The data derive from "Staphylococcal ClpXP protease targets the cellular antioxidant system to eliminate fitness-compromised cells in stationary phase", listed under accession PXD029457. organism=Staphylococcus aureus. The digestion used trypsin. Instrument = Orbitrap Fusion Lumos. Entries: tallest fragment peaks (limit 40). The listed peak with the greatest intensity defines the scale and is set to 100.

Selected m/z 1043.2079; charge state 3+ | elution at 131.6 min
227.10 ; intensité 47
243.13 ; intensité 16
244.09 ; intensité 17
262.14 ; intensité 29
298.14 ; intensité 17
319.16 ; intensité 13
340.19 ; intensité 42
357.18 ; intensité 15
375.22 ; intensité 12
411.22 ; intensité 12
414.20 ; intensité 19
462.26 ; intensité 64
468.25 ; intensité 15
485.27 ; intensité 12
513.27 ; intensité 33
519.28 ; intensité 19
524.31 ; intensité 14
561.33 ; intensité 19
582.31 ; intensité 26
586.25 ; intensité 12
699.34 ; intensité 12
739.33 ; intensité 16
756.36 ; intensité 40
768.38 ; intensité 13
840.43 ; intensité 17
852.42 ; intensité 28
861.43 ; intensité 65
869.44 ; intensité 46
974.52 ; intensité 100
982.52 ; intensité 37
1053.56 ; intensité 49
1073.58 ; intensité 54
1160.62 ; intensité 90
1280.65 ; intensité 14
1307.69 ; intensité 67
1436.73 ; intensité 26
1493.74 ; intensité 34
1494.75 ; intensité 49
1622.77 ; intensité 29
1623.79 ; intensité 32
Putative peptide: AVENVNEIIAPEIIEGEFSVLD(cam)QVSIDK
Reliability: favoured
Precursor neutral mass: 3126.602 Da
Peak identities: 227.10 -> int. PE; 243.13 -> int. EI; 244.09 -> int. EN; 262.14 -> y2; 298.14 -> int. APE; 340.19 -> int. PEI; 357.18 -> int. NEI; 375.22 -> y3; 411.22 -> int. IAPE; 414.20 -> b4; 462.26 -> y4; 485.27 -> a5; 513.27 -> b5; 561.33 -> y5; 739.33 -> b7-NH3; 756.36 -> b7; 852.42 -> b8-NH3; 861.43 -> y7; 869.44 -> b8; 974.52 -> y8; 982.52 -> b9; 1053.56 -> b10; 1073.58 -> y9; 1160.62 -> y10; 1307.69 -> y11; 1436.73 -> y12; 1493.74 -> y13; 1494.75 -> y13 iso1; 1622.77 -> y14; 1623.79 -> y14 iso1